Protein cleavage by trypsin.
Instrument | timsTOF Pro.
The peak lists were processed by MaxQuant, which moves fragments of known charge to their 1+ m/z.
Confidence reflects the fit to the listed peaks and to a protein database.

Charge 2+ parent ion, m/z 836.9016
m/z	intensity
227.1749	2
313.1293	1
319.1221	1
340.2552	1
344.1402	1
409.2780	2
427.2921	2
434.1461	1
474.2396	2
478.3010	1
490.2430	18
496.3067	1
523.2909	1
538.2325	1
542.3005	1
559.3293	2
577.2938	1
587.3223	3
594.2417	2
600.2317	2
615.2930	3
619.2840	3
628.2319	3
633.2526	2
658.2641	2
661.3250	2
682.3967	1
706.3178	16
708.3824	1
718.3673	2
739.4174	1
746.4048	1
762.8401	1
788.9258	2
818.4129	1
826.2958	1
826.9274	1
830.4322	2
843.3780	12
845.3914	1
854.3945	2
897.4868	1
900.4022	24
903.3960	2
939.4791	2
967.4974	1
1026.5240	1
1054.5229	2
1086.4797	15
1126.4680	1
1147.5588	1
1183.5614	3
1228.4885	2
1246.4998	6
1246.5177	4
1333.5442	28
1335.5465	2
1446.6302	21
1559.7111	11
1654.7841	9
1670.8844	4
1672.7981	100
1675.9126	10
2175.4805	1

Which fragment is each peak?
490.2430 (y4), 619.2840 (y5), 706.3178 (y6), 843.3780 (y7), 900.4022 (y8), 1086.4797 (y9), 1246.5177 (y10), 1333.5442 (y11), 1446.6302 (y12), 1559.7111 (y13), 227.1749 (b2), 340.2552 (b3), 427.2921 (b4), 587.3223 (b5), 830.4322 (b7), 967.4974 (b8), 1054.5229 (b9), 1183.5614 (b10), 1228.4885 (y10-H2O), 658.2641 (y11-H2O++), 409.2780 (b4-H2O), 559.3293 (a5), 1026.5240 (a9), 1672.7981 (prec), 474.2396 (int(LISC(cam)))

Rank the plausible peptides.
* LLISC(cam)WGHSEPSMR (0.99)

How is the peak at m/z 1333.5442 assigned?
m/z 1333.5442 is due to y11, that is, the last 11 residues (SCWGHSEPSMR), charge 1+.